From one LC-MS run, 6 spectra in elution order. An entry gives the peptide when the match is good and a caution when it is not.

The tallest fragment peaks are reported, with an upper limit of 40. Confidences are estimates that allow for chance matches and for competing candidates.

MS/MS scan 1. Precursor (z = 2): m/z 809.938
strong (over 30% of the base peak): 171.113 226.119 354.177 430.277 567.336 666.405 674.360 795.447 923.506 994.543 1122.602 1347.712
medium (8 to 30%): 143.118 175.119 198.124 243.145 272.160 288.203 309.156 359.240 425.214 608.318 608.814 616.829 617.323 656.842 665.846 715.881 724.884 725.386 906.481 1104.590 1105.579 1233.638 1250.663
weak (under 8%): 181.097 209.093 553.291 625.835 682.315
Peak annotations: 175.119: y1, 288.203: y2, 359.240: y3, 430.277: y4, 567.336: y5, 666.405: y6, 795.447: y7, 923.506: y8, 994.543: y9, 1122.602: y10, 1250.663: y11, 625.835: y11^2, 1347.712: y12, 674.360: y12^2, 724.884: y13^2, 171.113: b2, 272.160: b3, 906.481: y8-NH3, 1104.590: y10-H2O, 1105.579: y10-NH3, 553.291: y10-NH3^2, 1233.638: y11-NH3, 616.829: y11-H2O^2, 617.323: y11-NH3^2, 665.846: y12-NH3^2, 715.881: y13-H2O^2, 143.118: a2, 198.124: int(PQ-CO), 226.119: int(PQ), 354.177: int(PQQ), 425.214: int(PQQA), 682.315: int(PQQAQE), 725.386: y13^2 iso1
ID: VATPQQAQEVHAALR [99%]
Bonds covered: 13 of 14
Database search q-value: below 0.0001

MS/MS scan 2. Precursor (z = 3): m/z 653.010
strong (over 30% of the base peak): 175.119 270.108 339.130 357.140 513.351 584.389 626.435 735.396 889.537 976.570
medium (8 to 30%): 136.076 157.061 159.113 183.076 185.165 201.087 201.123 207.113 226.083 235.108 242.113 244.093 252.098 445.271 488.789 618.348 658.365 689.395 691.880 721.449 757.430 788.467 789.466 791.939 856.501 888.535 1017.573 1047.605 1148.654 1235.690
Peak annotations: 175.119: y1, 513.351: y4, 584.389: y5, 721.449: y6, 889.537: y8, 445.271: y8^2, 976.570: y9, 488.789: y9^2, 1047.605: y10, 1148.654: y11, 1235.690: y12, 618.348: y12^2, 691.880: y13^2, 735.396: y14^2, 791.939: y15^2, 201.087: b2, 183.076: b2-H2O, 270.108: b3-H2O, 357.140: b4-H2O, 201.123: int(SL), 207.113: int(SF-CO), 235.108: int(SF)
ID: [+42.0106]-ASSSLSFSTASPAHAPLKR [99%]
Bonds covered: 13 of 18
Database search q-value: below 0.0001

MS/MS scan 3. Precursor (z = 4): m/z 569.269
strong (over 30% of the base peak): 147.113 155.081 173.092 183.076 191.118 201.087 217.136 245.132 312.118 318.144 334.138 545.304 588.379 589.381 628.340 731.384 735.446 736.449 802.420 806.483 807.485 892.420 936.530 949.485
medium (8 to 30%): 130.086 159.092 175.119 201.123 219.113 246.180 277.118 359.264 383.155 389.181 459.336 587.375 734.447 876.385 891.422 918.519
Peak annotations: 147.113: y1, 219.113: b2, 334.138: b3, 130.086: y1-NH3, 191.118: a2
ID: AFDMIQDLAESENKEDYKK [60%]
Likely interfering peptide: STFAWGLEAR, 2+, precursor 569.29. Ions: 175.119: y1, 545.304: y5, 731.384: y6, 802.420: y7, 892.420: b8, 949.485: y8

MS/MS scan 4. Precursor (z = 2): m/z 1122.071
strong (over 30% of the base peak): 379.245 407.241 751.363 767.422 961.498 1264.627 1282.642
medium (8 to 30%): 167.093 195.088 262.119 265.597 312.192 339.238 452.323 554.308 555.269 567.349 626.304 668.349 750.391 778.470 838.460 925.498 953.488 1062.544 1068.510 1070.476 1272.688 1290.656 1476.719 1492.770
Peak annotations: 751.363: y6, 961.498: y8, 1062.544: y9, 1290.656: y11, 1476.719: y13, 407.241: b4, 554.308: b5, 668.349: b6, 767.422: b7, 838.460: b8, 953.488: b9, 1068.510: b10, 1282.642: b12, 1492.770: b14, 750.391: b7-NH3, 1264.627: b12-H2O, 379.245: a4, 167.093: int(GH-CO), 195.088: int(GH), 262.119: int(FN), 312.192: int(ITP), 339.238: int(PIK), 452.323: int(PIKI), 567.349: int(PIKID)
ID: LVGHFNVADDITPIKIDNFD [99%]
Bonds covered: 10 of 19
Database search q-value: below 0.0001

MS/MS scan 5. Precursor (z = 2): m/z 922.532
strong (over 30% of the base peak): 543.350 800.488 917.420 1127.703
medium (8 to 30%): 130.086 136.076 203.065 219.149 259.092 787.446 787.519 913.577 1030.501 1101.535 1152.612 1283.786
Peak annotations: 543.350: y5, 800.488: y8, 913.577: y9, 1127.703: y11, 1283.786: y13, 130.086: y1-NH3, 219.149: a2
ID: FVQDAGVTILGTVPSLVK [90%]
Bonds covered: 5 of 17
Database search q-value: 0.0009

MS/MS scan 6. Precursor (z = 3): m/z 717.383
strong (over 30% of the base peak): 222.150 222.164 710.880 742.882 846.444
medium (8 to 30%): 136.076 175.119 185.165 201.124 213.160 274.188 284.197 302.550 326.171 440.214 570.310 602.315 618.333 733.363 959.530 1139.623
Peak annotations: 175.119: y1, 618.333: y4, 733.363: y5, 846.444: y6, 959.530: y7, 602.315: y9^2, 742.882: y12^2, 440.214: b4, 1139.623: y9-CH4SO, 570.310: y9-CH4SO^2, 710.880: y12-CH4SO^2, 326.171: int(PLD)
ID: NPLDLLPPSPM[+15.9949]ILDEWKR [90%]
Bonds covered: 8 of 17
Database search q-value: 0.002

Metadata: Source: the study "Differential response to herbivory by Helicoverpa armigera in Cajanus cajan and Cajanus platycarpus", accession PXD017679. Origin (species): Cajanus cajan. The sample: material: leaf. Protein cleavage by trypsin. Acquisition instrument: Q Exactive HF.